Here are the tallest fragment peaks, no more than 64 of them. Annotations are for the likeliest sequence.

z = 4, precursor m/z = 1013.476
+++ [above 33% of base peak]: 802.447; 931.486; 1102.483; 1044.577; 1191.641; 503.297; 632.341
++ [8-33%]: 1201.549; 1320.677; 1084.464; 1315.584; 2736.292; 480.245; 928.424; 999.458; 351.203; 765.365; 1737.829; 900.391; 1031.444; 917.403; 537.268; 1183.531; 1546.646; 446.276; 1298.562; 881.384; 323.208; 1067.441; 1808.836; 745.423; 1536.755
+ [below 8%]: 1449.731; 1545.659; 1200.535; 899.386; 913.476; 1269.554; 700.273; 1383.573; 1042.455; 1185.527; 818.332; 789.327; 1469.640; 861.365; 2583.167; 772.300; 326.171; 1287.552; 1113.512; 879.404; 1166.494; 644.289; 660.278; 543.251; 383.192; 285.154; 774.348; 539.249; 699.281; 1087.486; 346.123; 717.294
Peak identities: 446.276 y3, 503.297 y4, 632.341 y5, 745.423 y6, 802.447 y7, 931.486 y8, 1044.577 y9, 1191.641 y10, 1320.677 y11, 1449.731 y12, 1536.755 y13, 1737.829 y15, 2736.292 y25, 717.294 b6, 818.332 b7, 917.403 b8, 1031.444 b9, 1102.483 b10, 1201.549 b11, 1315.584 b12, 913.476 y8-H2O, 539.249 b5-H2O, 699.281 b6-H2O, 899.386 b8-H2O, 1084.464 b10-H2O, 1183.531 b11-H2O, 1298.562 b12-NH3, 285.154 internal VNA, 326.171 internal PVE, 346.123 internal SEE, 351.203 internal PGPV, 383.192 internal GPVE, 480.245 internal PGPVE, 537.268 internal PGPVEG
Top hit: ELAENC[+57.0215]TVNAVNPGPVEGPMYASNSEEFLEGIEGWIK
Match confidence: firm
PTMs: carbamidomethylation on C6 | Calculated mass: 4049.8663 Da | Share of listed intensity explained: 75% | Backbone bonds with an ion: 19 of 36 | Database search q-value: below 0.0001 | Organism: Sordaria macrospora

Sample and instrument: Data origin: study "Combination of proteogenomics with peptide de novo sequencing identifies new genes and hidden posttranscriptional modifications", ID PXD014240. The specimen is from Sordaria macrospora. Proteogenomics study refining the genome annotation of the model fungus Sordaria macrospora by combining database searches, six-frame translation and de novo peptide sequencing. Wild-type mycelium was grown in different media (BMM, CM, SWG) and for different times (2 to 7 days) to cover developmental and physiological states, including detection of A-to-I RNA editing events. The sample: strain: R19027 (wild type); genotype: wild type; genome: PRJNA391581; material: mycelium; time: 7 days; medium: BMM liquid medium; method: trypsin digestion, pH 8. The proteins underwent trypsin digestion.